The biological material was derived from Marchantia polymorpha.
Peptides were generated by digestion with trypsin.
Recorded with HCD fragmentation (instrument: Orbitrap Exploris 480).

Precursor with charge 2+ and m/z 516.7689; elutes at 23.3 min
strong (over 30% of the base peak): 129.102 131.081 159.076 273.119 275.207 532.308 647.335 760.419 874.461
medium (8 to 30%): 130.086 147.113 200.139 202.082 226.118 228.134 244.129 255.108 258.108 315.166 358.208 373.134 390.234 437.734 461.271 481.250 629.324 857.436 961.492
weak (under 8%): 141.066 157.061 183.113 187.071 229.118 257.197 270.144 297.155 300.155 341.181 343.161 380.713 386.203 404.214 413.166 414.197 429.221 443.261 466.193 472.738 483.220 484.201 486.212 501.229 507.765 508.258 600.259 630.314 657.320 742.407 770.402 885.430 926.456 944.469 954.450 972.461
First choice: ASNLDAADKK
Certainty: 99%
Modified residues: none; Formula: C42H73N13O17; Share of listed intensity explained: 91%; Bond coverage: 9 of 9; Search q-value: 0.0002; Protein: Uncharacterized protein (AXG93_3506s1130, A0A176VKF2); Observed mass: 1031.523 Da; Order not fixed by the main ion series: none
Matched peaks: 647.335: y6; 275.207: y2; 129.102: y1-H2O; 760.419: y7; 532.308: y5; 874.461: y8; 131.081: a2; 159.076: b2; 273.119: b3; 200.139: internal NL-CO; 202.082: internal SN; 147.113: y1; 481.250: y9^2; 244.129: internal DK; 228.134: internal NL; 461.271: y4; 255.108: b3-H2O; 390.234: y3; 857.436: y8-NH3; 629.324: y6-H2O; 961.492: y9; 130.086: y1-NH3; 437.734: y8^2; 258.108: internal DAA; 373.134: internal DAAD; 315.166: y6-H2O^2; 358.208: a4; 472.738: y9-NH3^2; 386.203: b4; 944.469: y9-NH3; 187.071: internal DA; 257.197: y2-H2O; 141.066: b2-H2O; 501.229: b5; 343.161: internal NLD; 630.314: y6-NH3; 380.713: y7^2; 229.118: internal LD; 429.221: y8-NH3^2; 483.220: b5-H2O; 742.407: y7-H2O; 484.201: b5-NH3; 508.258: precursor-NH3^2; 414.197: internal NLDA; 507.765: precursor-H2O^2; 300.155: internal LDA; 443.261: y4-H2O